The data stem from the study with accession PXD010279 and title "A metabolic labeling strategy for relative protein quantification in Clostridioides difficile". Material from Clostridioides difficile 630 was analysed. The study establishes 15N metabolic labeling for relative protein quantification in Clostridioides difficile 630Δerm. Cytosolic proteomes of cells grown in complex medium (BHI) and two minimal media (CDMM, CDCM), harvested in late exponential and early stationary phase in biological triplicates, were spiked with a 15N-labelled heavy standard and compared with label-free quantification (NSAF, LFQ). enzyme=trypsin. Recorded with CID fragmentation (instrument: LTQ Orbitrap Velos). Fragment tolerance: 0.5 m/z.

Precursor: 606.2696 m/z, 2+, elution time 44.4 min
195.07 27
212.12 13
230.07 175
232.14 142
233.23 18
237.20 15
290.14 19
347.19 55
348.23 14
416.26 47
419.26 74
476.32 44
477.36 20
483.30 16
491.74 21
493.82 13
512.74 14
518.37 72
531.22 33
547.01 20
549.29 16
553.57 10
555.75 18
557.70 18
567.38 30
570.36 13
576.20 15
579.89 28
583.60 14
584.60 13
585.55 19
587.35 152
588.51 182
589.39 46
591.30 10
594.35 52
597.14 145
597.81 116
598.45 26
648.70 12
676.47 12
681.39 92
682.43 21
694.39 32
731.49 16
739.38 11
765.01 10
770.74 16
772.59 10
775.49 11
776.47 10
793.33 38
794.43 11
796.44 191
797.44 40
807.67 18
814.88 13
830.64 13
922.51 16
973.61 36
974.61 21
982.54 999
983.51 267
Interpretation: TQWDYVEDR
Est. probability: 99%
Protein match: cysteine-S-conjugate beta-lyase (malY, Q184L6)
Protein positions: 16-24
Protein's organism: Clostridioides difficile
Measured neutral mass: 1210.525 Da
Specificity: one end was not made by the enzyme
Fragment ions:
m/z 230.07: b2+
m/z 416.26: b3+
m/z 419.26: y3+
m/z 491.74: y7++
m/z 518.37: y4+
m/z 531.22: b4+
m/z 597.14: precursor-H2O++
m/z 681.39: y5+
m/z 682.43: y5+ isotope
m/z 694.39: b5+
m/z 793.33: b6+
m/z 794.43: b6+ isotope
m/z 796.44: y6+
m/z 797.44: y6+ isotope
m/z 982.54: y7+
m/z 983.51: y7+ isotope